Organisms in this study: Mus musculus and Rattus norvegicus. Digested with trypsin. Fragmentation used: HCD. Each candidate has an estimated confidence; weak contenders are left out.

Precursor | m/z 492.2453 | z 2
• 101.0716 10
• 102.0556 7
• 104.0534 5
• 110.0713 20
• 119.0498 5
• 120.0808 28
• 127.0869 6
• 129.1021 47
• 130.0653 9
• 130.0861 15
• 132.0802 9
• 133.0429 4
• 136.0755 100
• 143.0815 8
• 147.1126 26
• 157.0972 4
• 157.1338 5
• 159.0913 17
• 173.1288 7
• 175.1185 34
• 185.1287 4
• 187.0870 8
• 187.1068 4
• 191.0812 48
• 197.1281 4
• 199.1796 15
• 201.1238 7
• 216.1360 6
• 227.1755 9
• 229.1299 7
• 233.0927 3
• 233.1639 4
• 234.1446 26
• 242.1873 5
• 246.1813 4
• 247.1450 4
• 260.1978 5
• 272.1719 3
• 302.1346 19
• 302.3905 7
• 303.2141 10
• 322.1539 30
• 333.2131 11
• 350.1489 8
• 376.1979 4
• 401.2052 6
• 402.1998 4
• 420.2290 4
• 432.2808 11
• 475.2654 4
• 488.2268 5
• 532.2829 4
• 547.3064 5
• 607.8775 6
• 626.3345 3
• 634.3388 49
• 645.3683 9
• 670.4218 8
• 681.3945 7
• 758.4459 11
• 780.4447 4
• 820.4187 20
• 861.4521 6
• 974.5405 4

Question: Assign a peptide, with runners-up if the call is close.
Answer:
  YWSDVVSK: 99%

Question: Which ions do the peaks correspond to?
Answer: 129.10 [y1-H2O]; 130.09 [y1-NH3]; 136.08 [Imm-Y]; 147.11 [y1]; 159.09 [Imm-W]; 187.11 [internal VS]; 216.14 [y2-H2O]; 234.14 [y2]; 302.13 [internal SDV]; 322.15 [a2]; 333.21 [y3]; 350.15 [b2]; 401.21 [internal SDVV]; 402.20 [y7-NH3(2+)]; 432.28 [y4]; 547.31 [y5]; 634.34 [y6]; 820.42 [y7]

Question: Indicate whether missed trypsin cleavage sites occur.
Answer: There are none.

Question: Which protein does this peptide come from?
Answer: Testis-expressed protein 2 (Tex2, Q6ZPJ0, Mus musculus), residues 841 to 848; it is shared, with other genes numbering 1.

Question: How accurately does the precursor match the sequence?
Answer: Taking 492.2453 as the calculated m/z, the error equals +0.1 ppm.

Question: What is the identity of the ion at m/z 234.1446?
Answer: The annotation at m/z 234.1446 is y2, which stands for the last 2 residues (SK), charge 1+.